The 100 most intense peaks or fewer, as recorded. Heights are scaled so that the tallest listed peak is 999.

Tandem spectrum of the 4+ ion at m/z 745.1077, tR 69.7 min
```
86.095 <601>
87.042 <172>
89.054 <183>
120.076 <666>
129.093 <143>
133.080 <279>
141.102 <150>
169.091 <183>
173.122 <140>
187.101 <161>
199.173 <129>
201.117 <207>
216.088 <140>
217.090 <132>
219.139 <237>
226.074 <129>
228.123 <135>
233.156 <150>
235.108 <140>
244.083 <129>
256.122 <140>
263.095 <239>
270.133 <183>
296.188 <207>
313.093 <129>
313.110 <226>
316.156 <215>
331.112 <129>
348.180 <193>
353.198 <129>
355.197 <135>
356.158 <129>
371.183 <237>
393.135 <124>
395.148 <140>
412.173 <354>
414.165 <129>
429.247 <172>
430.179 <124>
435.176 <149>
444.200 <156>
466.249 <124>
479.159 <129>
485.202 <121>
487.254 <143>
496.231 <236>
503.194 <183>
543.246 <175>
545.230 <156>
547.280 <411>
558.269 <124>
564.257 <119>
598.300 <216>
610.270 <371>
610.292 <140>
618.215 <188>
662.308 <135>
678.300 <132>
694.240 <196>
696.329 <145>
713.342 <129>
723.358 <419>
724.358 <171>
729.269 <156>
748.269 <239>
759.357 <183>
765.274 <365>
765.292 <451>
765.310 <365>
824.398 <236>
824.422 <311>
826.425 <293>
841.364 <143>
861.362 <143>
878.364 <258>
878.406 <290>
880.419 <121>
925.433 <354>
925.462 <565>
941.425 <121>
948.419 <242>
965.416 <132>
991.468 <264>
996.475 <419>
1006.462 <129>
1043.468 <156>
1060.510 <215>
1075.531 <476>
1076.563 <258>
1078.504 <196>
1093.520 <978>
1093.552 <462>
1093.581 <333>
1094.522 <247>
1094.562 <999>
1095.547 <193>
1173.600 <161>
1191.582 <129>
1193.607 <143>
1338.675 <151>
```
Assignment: FDTDSQAIISLFVSSSSVPATTLNDYAK
Certainty: good, 90%
Mods: none
Error: -19.7 ppm
Intensity explained: 27%
Bond coverage: 12 of 27
Neutral mass: 2976.402 Da
Annotated peaks: 86.095: immonium L/I | 235.108: a2 | 355.197: internal SVPA | 496.231: y4 | 547.280: y10 2+ | 610.292: y5 | 723.358: y6 | 724.358: y6 iso1 | 748.269: b7-NH3 | 765.310: b7 | 824.422: y7 | 861.362: b8-NH3 | 878.406: b8 | 925.462: y8 | 991.468: b9 | 1060.510: b10-H2O | 1075.531: y10-H2O | 1078.504: b10 | 1093.552: y10 | 1173.600: b11-H2O | 1191.582: b11 | 1338.675: b12

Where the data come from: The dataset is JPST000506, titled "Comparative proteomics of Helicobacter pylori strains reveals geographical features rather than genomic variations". The sample: organism: Helicobacter pylori. The proteins were cleaved with trypsin.